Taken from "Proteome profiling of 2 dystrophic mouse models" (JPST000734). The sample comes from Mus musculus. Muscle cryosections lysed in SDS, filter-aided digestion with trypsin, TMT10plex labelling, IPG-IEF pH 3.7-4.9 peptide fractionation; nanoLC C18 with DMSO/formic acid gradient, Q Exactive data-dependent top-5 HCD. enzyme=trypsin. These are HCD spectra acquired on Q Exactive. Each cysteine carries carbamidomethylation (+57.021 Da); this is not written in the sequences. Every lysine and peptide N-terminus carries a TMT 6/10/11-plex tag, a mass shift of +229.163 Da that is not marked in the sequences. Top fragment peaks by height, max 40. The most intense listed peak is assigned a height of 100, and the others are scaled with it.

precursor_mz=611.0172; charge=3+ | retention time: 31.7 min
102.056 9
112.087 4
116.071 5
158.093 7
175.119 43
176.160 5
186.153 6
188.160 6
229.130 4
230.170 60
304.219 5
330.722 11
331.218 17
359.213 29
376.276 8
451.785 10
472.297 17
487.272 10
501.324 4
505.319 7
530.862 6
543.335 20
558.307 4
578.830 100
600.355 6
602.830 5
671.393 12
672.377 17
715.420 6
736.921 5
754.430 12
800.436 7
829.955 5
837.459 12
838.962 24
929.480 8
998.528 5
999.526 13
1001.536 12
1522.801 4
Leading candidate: ELAEQELEKQR, firm, 99%
Monoisotopic mass: 1830.0253 Da
Mass error: +2.5 ppm
Matched intensity: 48%
Protein match: Plectin (Plec, Q9QXS1)
Position in protein: 1833-1843
Protein's organism: Mus musculus
Neutral mass: 1830.030 Da
Residues the ladder does not order: L7-E8, K9-Q10
Marked peaks: cleaved tag (230.17), y1 (175.12), b1 (359.21), b3 (543.34), a1 (331.22), b4 (672.38), b2 (472.30), y3(2+) (330.72), y5(2+) (451.79), imm. E (102.06), b6 (929.48), b5 (800.44), y1-NH3 (158.09), y10(2+) (736.92), imm. R-NH3 (112.09)